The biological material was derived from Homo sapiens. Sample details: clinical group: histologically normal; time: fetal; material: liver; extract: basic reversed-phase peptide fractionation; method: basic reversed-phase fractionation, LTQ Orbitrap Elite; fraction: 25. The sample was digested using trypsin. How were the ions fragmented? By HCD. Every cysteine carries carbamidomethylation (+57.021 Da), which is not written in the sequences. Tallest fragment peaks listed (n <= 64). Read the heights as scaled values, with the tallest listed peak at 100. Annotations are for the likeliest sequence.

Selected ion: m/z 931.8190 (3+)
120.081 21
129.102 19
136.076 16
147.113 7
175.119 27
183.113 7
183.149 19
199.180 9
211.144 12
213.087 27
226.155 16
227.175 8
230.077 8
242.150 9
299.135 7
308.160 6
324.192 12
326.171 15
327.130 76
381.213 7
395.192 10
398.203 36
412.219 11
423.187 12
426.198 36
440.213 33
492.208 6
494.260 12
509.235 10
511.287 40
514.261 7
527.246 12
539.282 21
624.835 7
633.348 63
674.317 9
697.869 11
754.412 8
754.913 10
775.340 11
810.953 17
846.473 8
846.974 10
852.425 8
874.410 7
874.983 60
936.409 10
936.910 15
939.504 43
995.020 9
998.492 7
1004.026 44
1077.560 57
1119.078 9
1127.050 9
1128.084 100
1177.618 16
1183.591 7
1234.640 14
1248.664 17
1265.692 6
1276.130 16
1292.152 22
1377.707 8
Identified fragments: imm. F = 120.081, y1+ = 175.119, a2+ = 183.149, internal LI-CO = 199.180, b2+ = 211.144, internal PD = 213.087, internal LI = 227.175, internal DN = 230.077, internal GAL = 242.150, b3-H2O+ = 308.160, b3+ = 326.171, internal PDN = 327.130, y6-NH3++ = 398.203, a4+ = 412.219, b4-NH3+ = 423.187, internal PDNV = 426.198, b4+ = 440.213, a5+ = 511.287, internal PDNVT = 527.246, b5+ = 539.282, y11-NH3++ = 624.835, y11++ = 633.348, internal PDNVTF = 674.317, y12++ = 697.869, y13++ = 754.412, y13++ isotope = 754.913, y14++ = 810.953, y15++ = 846.473, y15++ isotope = 846.974, y7-NH3+ = 852.425, y16++ = 874.983, y17++ = 939.504, y18-H2O++ = 995.020, y18++ = 1004.026, y19++ = 1077.560, y20-H2O++ = 1119.078, y20++ = 1128.084, y21++ = 1177.618, y22++ = 1234.640, y11-NH3+ = 1248.664, y11+ = 1265.692, y23++ = 1292.152, y12-NH3+ = 1377.707
Ranked matches: {"LPDNVTFEEGALIEPLSVGIHACRR": "firm, 99%"}
PTMs: only the fixed ones
Precursor error: +2.6 ppm
Protein: Sorbitol dehydrogenase (SORD, Q00796)
Residues: 143-167
Protein's organism: Homo sapiens
Observed mass: 2792.435 Da
Order not fixed by the main ion series: L1-P2, P15-R24